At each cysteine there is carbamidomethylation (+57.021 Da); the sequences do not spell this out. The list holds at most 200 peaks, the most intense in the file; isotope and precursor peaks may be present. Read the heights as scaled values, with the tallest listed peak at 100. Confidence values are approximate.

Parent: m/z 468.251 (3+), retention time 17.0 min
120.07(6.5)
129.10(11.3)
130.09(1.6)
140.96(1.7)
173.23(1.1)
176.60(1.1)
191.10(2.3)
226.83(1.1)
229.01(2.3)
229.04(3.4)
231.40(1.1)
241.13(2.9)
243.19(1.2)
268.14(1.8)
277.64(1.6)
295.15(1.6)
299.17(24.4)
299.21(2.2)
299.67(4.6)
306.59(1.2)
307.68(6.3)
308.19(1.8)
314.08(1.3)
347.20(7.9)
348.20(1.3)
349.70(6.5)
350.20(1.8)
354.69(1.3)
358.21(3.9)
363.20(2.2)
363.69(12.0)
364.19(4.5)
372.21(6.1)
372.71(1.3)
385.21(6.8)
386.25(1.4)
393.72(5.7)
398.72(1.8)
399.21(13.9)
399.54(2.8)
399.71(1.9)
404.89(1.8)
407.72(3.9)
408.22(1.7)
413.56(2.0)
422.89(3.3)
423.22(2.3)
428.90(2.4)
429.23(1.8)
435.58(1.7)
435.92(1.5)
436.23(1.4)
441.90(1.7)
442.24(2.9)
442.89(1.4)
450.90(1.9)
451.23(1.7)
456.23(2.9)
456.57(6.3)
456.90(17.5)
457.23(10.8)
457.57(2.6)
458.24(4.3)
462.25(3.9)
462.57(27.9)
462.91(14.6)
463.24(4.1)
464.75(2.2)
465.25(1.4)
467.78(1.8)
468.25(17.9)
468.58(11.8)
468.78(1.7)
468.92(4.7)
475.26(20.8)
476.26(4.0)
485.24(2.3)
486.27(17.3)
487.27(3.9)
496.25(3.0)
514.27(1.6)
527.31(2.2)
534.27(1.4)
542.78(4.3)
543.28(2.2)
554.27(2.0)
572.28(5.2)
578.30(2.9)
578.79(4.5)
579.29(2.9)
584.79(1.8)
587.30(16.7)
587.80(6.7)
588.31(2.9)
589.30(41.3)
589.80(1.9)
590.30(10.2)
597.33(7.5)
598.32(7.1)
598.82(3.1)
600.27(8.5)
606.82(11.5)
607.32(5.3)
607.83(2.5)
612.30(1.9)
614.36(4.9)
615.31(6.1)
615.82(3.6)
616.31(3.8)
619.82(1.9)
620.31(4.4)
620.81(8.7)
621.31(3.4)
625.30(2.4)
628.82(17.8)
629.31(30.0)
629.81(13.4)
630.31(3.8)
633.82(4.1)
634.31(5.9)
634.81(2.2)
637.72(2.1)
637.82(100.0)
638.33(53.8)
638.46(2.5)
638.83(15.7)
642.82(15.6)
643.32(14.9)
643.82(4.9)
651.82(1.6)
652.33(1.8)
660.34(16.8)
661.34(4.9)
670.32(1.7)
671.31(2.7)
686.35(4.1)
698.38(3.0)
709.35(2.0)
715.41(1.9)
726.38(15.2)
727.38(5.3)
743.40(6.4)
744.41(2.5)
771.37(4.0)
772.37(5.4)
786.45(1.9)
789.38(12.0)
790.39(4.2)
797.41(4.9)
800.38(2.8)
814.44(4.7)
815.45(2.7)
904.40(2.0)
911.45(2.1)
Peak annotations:
ion	m/z
y(1) +T	120.07
y(2) +A	191.10
y(3) +R	347.20
y(4) +Q	475.26
y(5) +N	589.30
y(5)++	295.15
y(6) +A	660.34
y(7) +E	789.38
y(8) +D	904.40
y(10)++ +RI	587.30
y(11)++ +T	637.82
b(3) +KTR	386.25
b(5) +ID	614.36
b(5)++	307.68
b(6) +E	743.40
b(6)++	372.21
b(7) +A	814.44
b(7)++	407.72
b(8)++ +N	464.75
b(10)++ +QR	606.82
y(5)-NH3	572.28
y(7)-H2O	771.37
y(7)-NH3	772.37
y(10)-H2O++	578.30
y(10)-NH3++	578.79
y(11)-H2O++	628.82
y(11)-NH3++	629.31
b(5)-NH3	597.33
b(5)-NH3++	299.17
b(6)-NH3	726.38
b(6)-H2O++	363.20
b(6)-NH3++	363.69
b(7)-NH3	797.41
b(7)-H2O++	398.72
b(7)-NH3++	399.21
b(8)-NH3	911.45
b(8)-NH3++	456.23
b(10)-NH3++	598.32
b(11)-NH3++	633.82
a(6)	715.41
a(7)	786.45
prec-H2O+++	462.25
prec-NH3+++	462.57
prec+++	468.25
TRID internal	486.27
b(5)-NH3++ isotope	299.67
b(5)++ isotope	308.19
b(6)-NH3++ isotope	364.19
b(6)++ isotope	372.71
b(7)-NH3++ isotope	399.71
prec-NH3+++ isotope	462.91
prec-NH3+++ 2nd isotope	463.24
b(8)++ isotope	465.25
prec+++ isotope	468.58
prec+++ 2nd isotope	468.92
y(4) isotope	476.26
TRID internal isotope	487.27
y(10)-NH3++ isotope	579.29
y(10)++ isotope	587.80
y(10)++ 2nd isotope	588.31
y(5) isotope	590.30
b(10)-NH3++ isotope	598.82
b(10)++ isotope	607.32
y(11)-NH3++ isotope	629.81
y(11)-NH3++ 2nd isotope	630.31
y(11)++ isotope	638.33
y(11)++ 2nd isotope	638.83
y(6) isotope	661.34
b(6)-NH3 isotope	727.38
b(6) isotope	744.41
y(7) isotope	790.39
b(7) isotope	815.45
Top candidate: KTRIDEANQRAT
Probability correct: 0.99
Modifications: none | Molecular formula: C56H99N21O21 | Theoretical neutral mass: 1401.7324 Da | Intensity explained: 72% | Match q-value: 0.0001 | Species: Homo sapiens | Residues whose order the peaks leave open: none

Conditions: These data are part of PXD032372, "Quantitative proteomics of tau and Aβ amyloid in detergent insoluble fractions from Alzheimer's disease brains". organism=Homo sapiens. Sample conditions: material: frontal cortex; clinical group: Alzheimer's disease. Proteins were proteolysed with Lys-N. Data were collected with HCD fragmentation on Orbitrap Eclipse.